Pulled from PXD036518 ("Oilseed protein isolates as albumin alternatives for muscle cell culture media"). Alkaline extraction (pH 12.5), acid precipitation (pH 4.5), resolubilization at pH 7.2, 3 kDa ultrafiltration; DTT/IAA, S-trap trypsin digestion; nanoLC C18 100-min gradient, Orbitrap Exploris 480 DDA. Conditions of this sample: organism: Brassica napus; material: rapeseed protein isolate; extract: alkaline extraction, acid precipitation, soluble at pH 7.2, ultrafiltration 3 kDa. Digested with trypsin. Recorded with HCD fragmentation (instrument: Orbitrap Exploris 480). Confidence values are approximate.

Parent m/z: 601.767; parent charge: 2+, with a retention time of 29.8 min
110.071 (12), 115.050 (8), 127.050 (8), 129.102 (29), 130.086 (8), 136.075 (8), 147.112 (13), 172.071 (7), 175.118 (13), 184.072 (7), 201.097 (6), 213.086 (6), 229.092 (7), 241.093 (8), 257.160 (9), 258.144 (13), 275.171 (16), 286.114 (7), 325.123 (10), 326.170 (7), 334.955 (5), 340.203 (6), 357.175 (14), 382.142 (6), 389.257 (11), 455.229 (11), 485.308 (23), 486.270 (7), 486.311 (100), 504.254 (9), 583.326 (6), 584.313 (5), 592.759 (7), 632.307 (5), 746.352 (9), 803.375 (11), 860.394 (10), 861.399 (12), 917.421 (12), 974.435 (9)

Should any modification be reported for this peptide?
No, there is none to report.

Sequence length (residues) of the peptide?
Residues: 16.

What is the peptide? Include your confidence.
GGGGGGGGGGQGGGWK
Est. probability: 99%

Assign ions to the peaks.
{"y1-H2O": 129.10, "y1": 147.11, "y11": 917.42, "y9": 803.38, "b6-H2O": 325.12, "y10": 860.39, "y8": 746.35, "y5": 504.25, "y12": 974.44, "y1-NH3": 130.09, "b2": 115.05, "b4": 229.09, "b5": 286.11, "b3": 172.07, "prec-H2O 2+": 592.76, "b7-H2O": 382.14, "a4": 201.10, "y6": 632.31}